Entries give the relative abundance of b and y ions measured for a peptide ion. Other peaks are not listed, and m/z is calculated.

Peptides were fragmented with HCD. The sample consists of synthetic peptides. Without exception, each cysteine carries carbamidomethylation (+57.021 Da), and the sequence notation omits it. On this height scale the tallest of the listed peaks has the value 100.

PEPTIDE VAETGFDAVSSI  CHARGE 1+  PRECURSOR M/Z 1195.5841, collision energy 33
132.102(5) = y1+;
171.113(100) = b2+;
219.134(15) = y2+;
300.155(64) = b3+;
401.203(42) = b4+;
458.225(49) = b5+;
605.293(34) = b6+;
720.320(86) = b7+;
791.357(78) = b8+;
890.425(12) = b9+;
977.457(3) = b10+

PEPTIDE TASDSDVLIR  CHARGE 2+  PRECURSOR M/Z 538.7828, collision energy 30
173.092(58) = b2+;
175.119(17) = y1+;
260.124(5) = b3+;
288.203(7) = y2+;
375.151(3) = b4+;
401.287(12) = y3+;
409.224(2) = y7++;
500.355(15) = y4+;
615.382(9) = y5+;
702.414(27) = y6+;
817.441(21) = y7+;
904.473(100) = y8+;
975.511(5) = y9+

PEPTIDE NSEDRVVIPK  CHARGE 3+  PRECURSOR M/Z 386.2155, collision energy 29
122.586(1) = y2++;
147.113(19) = y1+;
202.082(2) = b2+;
244.166(100) = y2+;
356.247(5) = y6++;
357.250(15) = y3+;
413.761(19) = y7++;
456.318(5) = y4+;
478.282(6) = y8++;
521.798(8) = y9++;
701.321(1) = b6+

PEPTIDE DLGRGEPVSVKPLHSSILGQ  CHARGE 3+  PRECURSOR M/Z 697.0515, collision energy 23
147.076(86) = y1+;
204.098(49) = y2+;
229.118(4) = b2+;
317.182(35) = y3+;
363.182(7) = b7++;
456.233(10) = b9++;
540.314(6) = y10++;
604.330(6) = y6+;
628.305(16) = b6+;
674.883(5) = b13++;
743.412(25) = b14++;
786.928(6) = b15++;
824.426(16) = b8+;
830.444(23) = b16++;
886.986(95) = b17++;
911.458(8) = b9+;
943.528(100) = b18++;
951.526(41) = y9+;
972.039(94) = b19++;
1010.527(38) = b10+

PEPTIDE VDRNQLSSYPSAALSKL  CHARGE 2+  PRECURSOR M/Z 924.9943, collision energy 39
132.102(2) = y1+;
215.103(2) = b2+;
260.197(65) = y2+;
347.229(38) = y3+;
371.204(13) = b3+;
450.730(5) = b8++;
460.313(9) = y4+;
485.247(15) = b4+;
531.350(8) = y5+;
532.262(5) = b9++;
580.788(3) = b10++;
613.305(20) = b5+;
624.304(3) = b11++;
726.389(21) = b6+;
786.472(10) = y8+;
795.400(6) = b15++;
813.421(18) = b7+;
900.453(56) = b8+;
1063.517(100) = b9+;
1247.601(11) = b11+;
1318.639(21) = b12+;
1389.676(44) = b13+;
1502.760(10) = b14+;
1589.792(6) = b15+